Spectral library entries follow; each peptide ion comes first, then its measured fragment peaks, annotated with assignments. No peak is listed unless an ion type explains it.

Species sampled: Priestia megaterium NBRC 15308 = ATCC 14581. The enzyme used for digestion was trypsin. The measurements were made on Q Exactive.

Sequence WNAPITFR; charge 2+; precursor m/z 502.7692
159.092 / 100 W immonium, 284.103 / 61 b2-NH3, 633.371 / 32 y5, 301.129 / 21 b2,
70.066 / 16 P immonium, 423.235 / 14 y3, 175.119 / 11 y1, 536.318 / 11 y4,
704.408 / 9 y6, 183.149 / 9 internal PI-CO, 322.187 / 5 y2, 355.139 / 5 b3-NH3,
372.166 / 4 b3, 158.093 / 4 y1-NH3, 818.449 / 4 y7, 86.097 / 3 L/I immonium,
211.144 / 3 internal PI, 221.128 / 2 internal TF-CO, 406.209 / 2 y3-NH3, 120.081 / 2 F immonium,
801.422 / 2 y7-NH3, 249.123 / 2 internal TF, 616.341 / 2 y5-NH3, 312.191 / 2 internal PIT,
141.102 / 2 internal AP-CO, 169.097 / 1 internal AP, 615.363 / 1 y5-H2O, 112.087 / 1 R-NH3 immonium
Confidence: 0.99

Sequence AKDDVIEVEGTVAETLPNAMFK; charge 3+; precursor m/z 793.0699
707.354 / 100 y6, 283.140 / 38 internal PNA, 1121.564 / 17 y10, 414.180 / 17 internal PNAM,
212.103 / 16 internal PN, 921.486 / 16 y8, 200.139 / 14 b2, 294.181 / 12 y2,
820.438 / 12 y7, 496.261 / 10 y4, 642.345 / 10 b6, 771.389 / 9 b7,
561.249 / 9 internal PNAMF, 425.221 / 9 y3, 183.113 / 9 b2-NH3, 330.130 / 8 internal DDV,
870.455 / 8 b8, 1050.525 / 8 y9, 610.302 / 7 y5, 529.261 / 7 b5,
201.123 / 7 internal TV, 229.116 / 6 internal EV, 243.134 / 6 internal IE, 284.124 / 5 internal AET-H2O,
690.329 / 5 y6-NH3, 430.194 / 5 b4, 201.087 / 5 internal AE, 443.212 / 5 internal DDVI,
1139.553 / 5 b11-H2O, 302.134 / 4 internal AET, 458.223 / 4 internal KDDV, 1032.517 / 4 y9-H2O,
1157.571 / 4 b11, 211.107 / 4 internal EV-H2O, 1103.553 / 3 y10-H2O, 215.139 / 3 internal TL,
315.166 / 3 b3
Confidence: 0.99

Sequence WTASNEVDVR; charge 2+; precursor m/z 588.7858
274.187 / 100 y2, 159.091 / 77 W immonium, 175.119 / 36 y1, 343.161 / 14 internal NEV,
84.045 / 14 E-H2O immonium, 270.124 / 10 b2-H2O, 889.432 / 9 y8, 158.093 / 7 y1-NH3,
389.215 / 6 y3, 341.160 / 5 b3-H2O, 257.160 / 5 y2-NH3, 488.280 / 5 y4,
818.396 / 5 y7, 112.087 / 4 R-NH3 immonium, 617.323 / 3 y5
Confidence: 0.99